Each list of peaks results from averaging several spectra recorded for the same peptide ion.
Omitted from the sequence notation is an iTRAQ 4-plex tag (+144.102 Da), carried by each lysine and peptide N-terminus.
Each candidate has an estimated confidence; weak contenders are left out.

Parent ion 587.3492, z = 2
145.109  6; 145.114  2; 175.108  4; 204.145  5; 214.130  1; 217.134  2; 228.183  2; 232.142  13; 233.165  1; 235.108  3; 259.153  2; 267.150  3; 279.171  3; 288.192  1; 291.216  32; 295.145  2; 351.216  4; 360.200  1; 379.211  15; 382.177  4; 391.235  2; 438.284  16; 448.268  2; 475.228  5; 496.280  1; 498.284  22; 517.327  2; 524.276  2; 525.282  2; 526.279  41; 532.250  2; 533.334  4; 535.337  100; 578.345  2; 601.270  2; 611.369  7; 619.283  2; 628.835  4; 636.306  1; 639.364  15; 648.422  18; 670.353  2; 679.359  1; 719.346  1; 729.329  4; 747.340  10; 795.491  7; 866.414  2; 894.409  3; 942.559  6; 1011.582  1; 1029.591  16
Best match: SFFLPFK
Assignment confidence: very strong, 99%
Alternative assignments: none close
Modified residues: only the fixed ones
Calculated monoisotopic mass: 1172.6838 Da
Cleavages seen: 6 of 6
Organism: Plasmodium falciparum
Stretches of unproven order: none
Peak labels: y1 +K at 291.216; y2 +F at 438.284; y3 +P at 535.337; y4 +L at 648.422; y5 +F at 795.491; y6 +F at 942.559; b1 +S at 232.142; b2 +F at 379.211; b3 +F at 526.279; b4 +L at 639.364; y3-H2O at 517.327; a1 at 204.145; a2 at 351.216; a3 at 498.284; a4 at 611.369; p-H2O++ at 578.345; int(FF-CO) at 267.150; int(FF) at 295.145; cleaved tag at 145.109

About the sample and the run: Sample organism: Plasmodium falciparum. Spectra were acquired by HCD fragmentation.